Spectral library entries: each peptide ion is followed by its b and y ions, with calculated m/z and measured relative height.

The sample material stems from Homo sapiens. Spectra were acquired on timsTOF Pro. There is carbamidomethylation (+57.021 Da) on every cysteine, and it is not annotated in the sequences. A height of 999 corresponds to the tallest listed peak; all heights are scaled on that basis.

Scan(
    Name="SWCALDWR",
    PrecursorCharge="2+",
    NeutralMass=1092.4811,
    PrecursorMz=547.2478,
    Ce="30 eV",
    moz=[274.1186, 361.1983, 434.1493, 476.2252, 589.3093, 660.3464, 820.3770, 1006.4564],
    int=[339, 586, 310, 359, 467, 367, 999, 339],
    ann=["b2+", "y2+", "b3+", "y3+", "y4+", "y5+", "y6+", "y7+"]
)

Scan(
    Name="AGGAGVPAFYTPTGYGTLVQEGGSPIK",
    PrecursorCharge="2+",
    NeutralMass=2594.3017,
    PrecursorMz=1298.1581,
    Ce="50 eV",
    moz=[413.2143, 558.3246, 581.3042, 728.3726, 815.4258, 891.4359, 992.4836, 1185.6473],
    int=[666, 967, 784, 398, 451, 999, 419, 97],
    ann=["b6+", "y6+", "b8+", "b9+", "y8+", "b10+", "b11+", "y12+"]
)

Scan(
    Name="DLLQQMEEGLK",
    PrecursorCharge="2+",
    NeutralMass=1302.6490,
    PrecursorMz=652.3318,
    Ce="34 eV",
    moz=[229.1183, 260.1969, 317.2183, 342.2024, 446.2609, 575.3035, 598.3195, 706.3440, 834.4026, 962.4612, 1075.5452],
    int=[451, 483, 489, 472, 896, 668, 456, 999, 635, 695, 358],
    ann=["b2+", "y2+", "y3+", "b3+", "y4+", "y5+", "b5+", "y6+", "y7+", "y8+", "y9+"]
)

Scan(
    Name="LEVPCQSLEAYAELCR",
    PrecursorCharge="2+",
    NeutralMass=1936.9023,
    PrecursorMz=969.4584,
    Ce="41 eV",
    moz=[243.1339, 335.1496, 577.2762, 648.3134, 727.3444, 811.3767, 814.3763, 882.4138, 1011.4564, 1056.5031, 1124.5405, 1211.5725, 1339.6311, 1361.6406, 1596.7145, 1695.7830],
    int=[490, 920, 466, 466, 502, 690, 412, 999, 484, 297, 460, 218, 242, 266, 400, 164],
    ann=["b2+", "y2+", "y4+", "y5+", "b6+", "y6+", "b7+", "y7+", "y8+", "b9+", "y9+", "y10+", "y11+", "b12+", "y13+", "y14+"]
)

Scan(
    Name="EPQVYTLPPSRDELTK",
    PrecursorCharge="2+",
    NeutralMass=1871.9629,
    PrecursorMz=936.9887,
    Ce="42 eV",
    moz=[355.1612, 361.2445, 454.2296, 490.2871, 605.3141, 617.2930, 718.3406, 831.4247, 848.4472, 928.4775, 945.5000, 1025.5303, 1042.5527, 1155.6368, 1256.6844, 1383.6903, 1419.7478, 1518.8163, 1646.8748],
    int=[134, 221, 278, 141, 155, 111, 346, 353, 207, 735, 229, 118, 999, 111, 165, 101, 240, 271, 68],
    ann=["b3+", "y3+", "b4+", "y4+", "y5+", "b5+", "b6+", "b7+", "y7+", "b8+", "y8+", "b9+", "y9+", "y10+", "y11+", "b12+", "y12+", "y13+", "y14+"]
)

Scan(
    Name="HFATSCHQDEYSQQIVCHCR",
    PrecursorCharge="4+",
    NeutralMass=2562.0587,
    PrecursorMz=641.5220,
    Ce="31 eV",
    moz=[285.1346, 356.1717, 472.2085, 485.2034, 542.7169, 607.2382, 632.2391, 688.7698, 704.2820, 731.3076, 732.2859, 796.3151, 797.8405, 844.3917, 969.3995, 1100.5088],
    int=[611, 999, 481, 542, 475, 691, 641, 333, 469, 444, 469, 506, 481, 537, 308, 549],
    ann=["b2+", "b3+", "y3+", "b8++", "b9++", "b10++", "y4+", "b11++", "b6+", "y5+", "b12++", "b13++", "y12++", "y6+", "b8+", "y8+"]
)